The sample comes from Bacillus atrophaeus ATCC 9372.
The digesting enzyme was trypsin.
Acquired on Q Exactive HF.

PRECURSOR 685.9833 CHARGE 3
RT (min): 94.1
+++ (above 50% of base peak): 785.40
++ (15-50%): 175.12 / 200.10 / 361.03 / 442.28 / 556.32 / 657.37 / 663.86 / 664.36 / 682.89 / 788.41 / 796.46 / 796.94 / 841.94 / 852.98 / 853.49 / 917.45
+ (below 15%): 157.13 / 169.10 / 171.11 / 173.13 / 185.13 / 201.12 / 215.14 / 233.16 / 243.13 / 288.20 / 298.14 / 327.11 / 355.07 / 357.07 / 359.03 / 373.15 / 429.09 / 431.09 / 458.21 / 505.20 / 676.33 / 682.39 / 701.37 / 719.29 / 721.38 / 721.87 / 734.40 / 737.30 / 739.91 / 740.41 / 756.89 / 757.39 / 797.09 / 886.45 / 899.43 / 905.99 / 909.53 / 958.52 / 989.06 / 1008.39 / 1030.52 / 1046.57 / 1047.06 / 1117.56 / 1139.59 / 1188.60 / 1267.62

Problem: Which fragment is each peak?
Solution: y1 (175.12), y4 (442.28), y5 (556.32), y6 (657.37), y7 (788.41), y8 (917.45), y9 (1030.52), y10 (1117.56), y11 (1188.60), b2 (200.10), b5 (505.20), b7 (737.30), y8-H2O (899.43), b7-H2O (719.29), b10-H2O (1008.39)

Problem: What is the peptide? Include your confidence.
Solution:
- AQASM[+15.9949]MTMASLEMTNPAVR	highly likely
- AQASMM[+15.9949]TMASLEMTNPAVR	less likely
These differ only in where the modification sits.

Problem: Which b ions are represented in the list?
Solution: b2, b5 and b7.